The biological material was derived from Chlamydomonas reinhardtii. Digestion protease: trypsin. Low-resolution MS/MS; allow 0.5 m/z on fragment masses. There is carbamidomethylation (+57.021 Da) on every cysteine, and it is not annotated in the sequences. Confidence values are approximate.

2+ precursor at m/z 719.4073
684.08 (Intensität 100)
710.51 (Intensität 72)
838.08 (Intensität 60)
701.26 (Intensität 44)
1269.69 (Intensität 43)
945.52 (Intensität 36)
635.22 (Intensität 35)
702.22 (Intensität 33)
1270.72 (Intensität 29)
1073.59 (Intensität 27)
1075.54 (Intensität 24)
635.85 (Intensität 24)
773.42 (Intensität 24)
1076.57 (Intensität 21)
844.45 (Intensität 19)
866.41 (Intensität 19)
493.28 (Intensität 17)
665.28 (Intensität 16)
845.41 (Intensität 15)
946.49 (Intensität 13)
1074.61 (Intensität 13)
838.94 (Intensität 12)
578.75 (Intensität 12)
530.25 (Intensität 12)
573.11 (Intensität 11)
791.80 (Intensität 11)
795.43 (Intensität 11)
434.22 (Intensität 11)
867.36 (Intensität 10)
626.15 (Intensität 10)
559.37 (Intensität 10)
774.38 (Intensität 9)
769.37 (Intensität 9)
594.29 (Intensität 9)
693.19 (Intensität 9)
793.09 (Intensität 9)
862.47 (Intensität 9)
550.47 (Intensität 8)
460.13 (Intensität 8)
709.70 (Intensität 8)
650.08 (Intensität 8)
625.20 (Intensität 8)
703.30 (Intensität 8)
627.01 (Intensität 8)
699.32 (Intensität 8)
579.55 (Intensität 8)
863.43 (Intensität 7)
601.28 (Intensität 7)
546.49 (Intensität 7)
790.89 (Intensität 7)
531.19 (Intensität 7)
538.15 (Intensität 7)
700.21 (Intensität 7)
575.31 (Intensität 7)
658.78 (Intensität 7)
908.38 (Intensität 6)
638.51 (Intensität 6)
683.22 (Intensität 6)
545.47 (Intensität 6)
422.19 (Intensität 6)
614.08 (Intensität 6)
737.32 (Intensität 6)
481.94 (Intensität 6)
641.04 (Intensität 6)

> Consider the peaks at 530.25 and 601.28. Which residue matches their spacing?
The distance between the peaks is 71.03, which fits the residue mass of alanine (A), 71.04.

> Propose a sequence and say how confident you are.
APPVQTAATAAALGAK, probability 99%

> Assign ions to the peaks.
493.28 is b5, 530.25 is y6, 594.29 is b6, 601.28 is y7, 635.22 is y14^2, 665.28 is b7, 684.08 is y15^2, 710.51 is precursor-H2O^2, 773.42 is y9, 774.38 is y9+i, 844.45 is y10, 908.38 is b10, 945.52 is y11, 946.49 is y11+i, 1073.59 is y12, 1074.61 is y12+i, 1269.69 is y14, 1270.72 is y14+i

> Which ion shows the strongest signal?
The signal at m/z 684.08 corresponds to y15^2, namely the last 15 residues (PPVQTAATAAALGAK), charge 2+.